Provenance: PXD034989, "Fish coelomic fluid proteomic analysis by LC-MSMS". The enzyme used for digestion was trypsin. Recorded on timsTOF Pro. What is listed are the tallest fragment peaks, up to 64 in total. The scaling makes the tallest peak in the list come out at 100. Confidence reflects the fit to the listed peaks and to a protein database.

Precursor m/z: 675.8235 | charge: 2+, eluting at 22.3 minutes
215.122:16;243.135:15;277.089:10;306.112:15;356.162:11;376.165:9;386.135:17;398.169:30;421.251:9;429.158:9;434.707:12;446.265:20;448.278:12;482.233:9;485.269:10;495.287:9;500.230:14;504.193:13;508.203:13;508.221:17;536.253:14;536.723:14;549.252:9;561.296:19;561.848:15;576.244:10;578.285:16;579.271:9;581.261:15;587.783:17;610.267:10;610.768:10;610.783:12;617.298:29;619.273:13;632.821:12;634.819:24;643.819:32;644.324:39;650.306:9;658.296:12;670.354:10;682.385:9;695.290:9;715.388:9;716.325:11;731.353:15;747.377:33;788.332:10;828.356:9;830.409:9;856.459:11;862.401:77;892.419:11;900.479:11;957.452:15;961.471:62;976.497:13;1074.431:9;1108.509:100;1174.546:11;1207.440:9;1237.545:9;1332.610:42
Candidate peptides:
#1 IEM(+15.99)VDWDGNKK: very strong, 99%
PTMs: oxidation on M3 | Theoretical neutral mass: 1349.6286 Da | Cleavages seen: 7 of 10 | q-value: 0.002 | Residues whose order the peaks leave open: G8-K11
Assignments:
243.135: b2
446.265: y4
561.296: y5
610.267: y10-H2O(2+)
610.768: y10-NH3(2+)
619.273: y10(2+)
643.819: precursor-CH4SO(2+)
644.324: precursor-CH4SO(2+) iso1
747.377: y6
862.401: y7
961.471: y8
1108.509: y9
1237.545: y10